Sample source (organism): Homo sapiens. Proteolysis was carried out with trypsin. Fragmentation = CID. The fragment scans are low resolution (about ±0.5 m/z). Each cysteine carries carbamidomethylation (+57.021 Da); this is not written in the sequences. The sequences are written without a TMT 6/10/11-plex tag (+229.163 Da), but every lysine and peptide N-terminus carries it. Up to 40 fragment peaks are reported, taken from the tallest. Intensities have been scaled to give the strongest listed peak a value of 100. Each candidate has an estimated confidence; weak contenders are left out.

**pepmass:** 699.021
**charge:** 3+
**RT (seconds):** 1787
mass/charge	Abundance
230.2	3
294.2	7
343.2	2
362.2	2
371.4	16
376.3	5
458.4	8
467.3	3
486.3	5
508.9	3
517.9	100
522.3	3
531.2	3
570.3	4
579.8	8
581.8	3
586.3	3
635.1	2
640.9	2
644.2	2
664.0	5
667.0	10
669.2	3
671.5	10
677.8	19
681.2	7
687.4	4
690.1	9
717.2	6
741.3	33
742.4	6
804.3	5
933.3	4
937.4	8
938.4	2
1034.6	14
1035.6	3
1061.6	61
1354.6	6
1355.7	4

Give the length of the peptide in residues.
17 residues.

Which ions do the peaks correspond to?
y4 at 486.3, y5²⁺ +T at 294.2, y6 +G at 644.2, y7 +P at 741.3, y7²⁺ at 371.4, y9 +PV at 937.4, y10 +P at 1034.6, y10²⁺ at 517.9, y11²⁺ +Q at 581.8, y13²⁺ +SE at 690.1, b4 at 717.2, b5 +S at 804.3, b6 +E at 933.3, b7 +Q at 1061.6, b8²⁺ +P at 579.8, b10 +PV at 1354.6, b10²⁺ at 677.8, y10-H2O²⁺ at 508.9, y7 13C at 742.4, y9 13C at 938.4, y10 13C at 1035.6, b10 13C at 1355.7

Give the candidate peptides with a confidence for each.
DNEESEQPPVPGTPTLR
Conf.: very strong, 99%

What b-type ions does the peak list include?
b4, b5, b6, b7, b8 and b10.

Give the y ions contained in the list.
y4, y5, y6, y7, y9, y10, y11 and y13.

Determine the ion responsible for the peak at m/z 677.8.
At m/z 677.8 the ion is b10²⁺, which denotes the first 10 residues (DNEESEQPPV), charge 2+.

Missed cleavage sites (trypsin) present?
None were missed.